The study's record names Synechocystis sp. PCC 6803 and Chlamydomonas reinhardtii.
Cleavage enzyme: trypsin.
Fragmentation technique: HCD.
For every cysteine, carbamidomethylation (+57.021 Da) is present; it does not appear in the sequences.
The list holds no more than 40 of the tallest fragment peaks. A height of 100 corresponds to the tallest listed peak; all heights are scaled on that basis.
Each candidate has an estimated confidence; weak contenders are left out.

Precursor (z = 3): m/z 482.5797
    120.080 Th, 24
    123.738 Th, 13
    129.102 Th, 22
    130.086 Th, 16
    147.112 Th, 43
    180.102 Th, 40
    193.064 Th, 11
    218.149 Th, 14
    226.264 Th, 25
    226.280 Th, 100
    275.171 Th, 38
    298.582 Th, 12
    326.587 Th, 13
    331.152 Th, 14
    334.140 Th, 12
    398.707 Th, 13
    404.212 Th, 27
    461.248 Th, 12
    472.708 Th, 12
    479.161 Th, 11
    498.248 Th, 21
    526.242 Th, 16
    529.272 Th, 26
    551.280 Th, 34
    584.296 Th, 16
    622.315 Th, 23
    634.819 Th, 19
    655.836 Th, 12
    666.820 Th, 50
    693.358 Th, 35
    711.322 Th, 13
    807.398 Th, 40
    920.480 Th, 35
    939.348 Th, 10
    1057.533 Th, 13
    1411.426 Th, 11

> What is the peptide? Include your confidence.
IM(ox)QHLNAAFEGAK
Confidence in the match: very strong
Close rivals: none

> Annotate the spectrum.
120.080: imm F, 129.102: y1-18, 130.086: y1-17, 147.112: y1, 218.149: y2, 275.171: y3, 334.140: int FEG, 404.212: y4, 498.248: a4, 526.242: b4, 529.272: y10^2, 551.280: y5, 584.296: y11-18^2, 622.315: y6, 634.819: y12-64^2, 666.820: y12^2, 693.358: y7, 807.398: y8, 920.480: y9, 1057.533: y10

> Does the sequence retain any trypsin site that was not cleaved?
Missed sites: 0.

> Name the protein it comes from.
2-oxoglutarate dehydrogenase, mitochondrial (CHLRE_12g537200v5, A0A2K3D581, Chlamydomonas reinhardtii), residues 559 to 571.

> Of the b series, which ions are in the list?
b4.

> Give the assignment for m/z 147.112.
Identity of m/z 147.112: y1 - the last residue (K), charge 1+.